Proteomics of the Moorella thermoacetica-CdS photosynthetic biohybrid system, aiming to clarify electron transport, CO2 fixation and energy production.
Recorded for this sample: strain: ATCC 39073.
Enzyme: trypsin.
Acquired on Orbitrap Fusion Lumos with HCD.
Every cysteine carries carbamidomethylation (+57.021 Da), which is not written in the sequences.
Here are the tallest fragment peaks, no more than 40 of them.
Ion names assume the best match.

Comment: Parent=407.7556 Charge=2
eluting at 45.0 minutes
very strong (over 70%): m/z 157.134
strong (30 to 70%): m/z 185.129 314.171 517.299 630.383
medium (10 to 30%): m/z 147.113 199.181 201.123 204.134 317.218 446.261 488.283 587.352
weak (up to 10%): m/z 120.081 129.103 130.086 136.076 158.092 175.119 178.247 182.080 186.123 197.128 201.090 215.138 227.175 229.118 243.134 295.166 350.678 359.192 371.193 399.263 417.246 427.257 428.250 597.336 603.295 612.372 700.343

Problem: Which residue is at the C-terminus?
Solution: K (lysine).

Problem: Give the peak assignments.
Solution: y1 at 147.11, y2 at 204.13, y3 at 317.22, y4 at 446.26, y5 at 517.30, y6 at 630.38, b2 at 185.13, y1-H2O at 129.10, y1-NH3 at 130.09, y2-H2O at 186.12, y4-H2O at 428.25, y6-H2O at 612.37, a2 at 157.13, internal IL-CO at 199.18, internal EL-CO at 215.14, internal IL at 227.18, internal EL at 243.13, internal LAE at 314.17, internal AELG at 371.19, internal ILAE at 427.26

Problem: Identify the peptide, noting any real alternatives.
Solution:
1. AILAELGK (99%)

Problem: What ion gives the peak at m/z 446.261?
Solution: Ion y4 is the peak at m/z 446.261: the last 4 residues (ELGK), charge 1+.